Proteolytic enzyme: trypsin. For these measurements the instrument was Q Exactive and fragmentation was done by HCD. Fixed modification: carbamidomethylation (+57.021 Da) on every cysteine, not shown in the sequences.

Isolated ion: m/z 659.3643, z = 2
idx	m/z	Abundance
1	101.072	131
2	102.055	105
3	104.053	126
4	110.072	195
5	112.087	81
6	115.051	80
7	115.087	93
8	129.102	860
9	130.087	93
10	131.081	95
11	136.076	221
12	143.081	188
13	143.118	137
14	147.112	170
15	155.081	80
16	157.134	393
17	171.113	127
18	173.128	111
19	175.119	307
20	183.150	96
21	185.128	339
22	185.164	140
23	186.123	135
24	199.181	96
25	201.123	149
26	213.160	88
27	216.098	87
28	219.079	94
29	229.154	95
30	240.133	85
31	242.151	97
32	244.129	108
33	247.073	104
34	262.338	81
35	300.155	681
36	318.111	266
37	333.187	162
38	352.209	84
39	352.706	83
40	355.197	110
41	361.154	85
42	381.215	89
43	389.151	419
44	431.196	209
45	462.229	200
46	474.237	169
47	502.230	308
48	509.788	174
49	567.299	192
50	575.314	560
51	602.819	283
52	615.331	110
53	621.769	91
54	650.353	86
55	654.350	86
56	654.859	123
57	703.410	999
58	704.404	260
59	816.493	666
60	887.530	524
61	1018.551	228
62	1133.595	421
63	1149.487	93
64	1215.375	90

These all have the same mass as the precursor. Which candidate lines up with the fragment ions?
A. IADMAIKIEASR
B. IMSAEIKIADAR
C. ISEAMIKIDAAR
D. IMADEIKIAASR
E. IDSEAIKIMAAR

IADMAIKIEASR, choice A. Totals of matched b and y ions: 16 for A, 2 for B, 3 for C, 5 for D and 2 for E.

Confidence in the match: 99%
Annotated peaks:
102.055	Imm-E
104.053	Imm-M
112.087	Imm-R-17
157.134	a2
175.119	y1
185.128	b2
219.079	int DM-28
247.073	int DM
300.155	b3
318.111	int ADM
333.187	y3
352.209	y6(2+)
389.151	int ADMA
431.196	b4
462.229	y4
474.237	a5
502.230	b5
509.788	y9(2+)
567.299	y10(2+)
575.314	y5
602.819	y11(2+)
650.353	prec-18(2+)
703.410	y6
816.493	y7
887.530	y8
1133.595	y10